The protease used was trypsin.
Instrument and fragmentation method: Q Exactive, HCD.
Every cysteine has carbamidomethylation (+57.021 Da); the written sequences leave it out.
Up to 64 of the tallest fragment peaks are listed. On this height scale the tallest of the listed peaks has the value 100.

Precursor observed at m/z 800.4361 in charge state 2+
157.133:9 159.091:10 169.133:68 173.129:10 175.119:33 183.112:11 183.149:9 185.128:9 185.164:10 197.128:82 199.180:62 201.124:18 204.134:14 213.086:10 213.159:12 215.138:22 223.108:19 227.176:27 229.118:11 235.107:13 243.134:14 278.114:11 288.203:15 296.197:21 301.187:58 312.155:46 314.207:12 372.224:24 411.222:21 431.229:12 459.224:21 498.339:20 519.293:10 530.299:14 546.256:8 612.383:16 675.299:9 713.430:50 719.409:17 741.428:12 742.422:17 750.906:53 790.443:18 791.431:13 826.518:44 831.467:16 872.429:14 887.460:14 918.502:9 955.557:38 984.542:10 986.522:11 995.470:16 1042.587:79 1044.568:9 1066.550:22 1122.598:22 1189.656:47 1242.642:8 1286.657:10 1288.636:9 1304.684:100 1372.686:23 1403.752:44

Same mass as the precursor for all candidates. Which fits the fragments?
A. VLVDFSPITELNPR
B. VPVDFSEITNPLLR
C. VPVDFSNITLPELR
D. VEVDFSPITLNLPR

VPVDFSEITNPLLR, candidate B.

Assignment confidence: highly likely
Fragment matches: y11 1304.684, b2 197.128, y9 1042.587, a2 169.133, LL-CO internal 199.180, y13(2+) 750.906, y6 713.430, y10 1189.656, PVD internal 312.155, y12 1403.752, y7 826.518, y8 955.557, y1 175.119, LL internal 227.176, IT internal 215.138, PVDF internal 459.224, b3 296.197, b4 411.222, y4 498.339, y5 612.383, y2 288.203, EI internal 243.134, p-H2O(2+) 791.431, FS internal 235.107, PVDFSE internal 675.299, PVDFS internal 546.256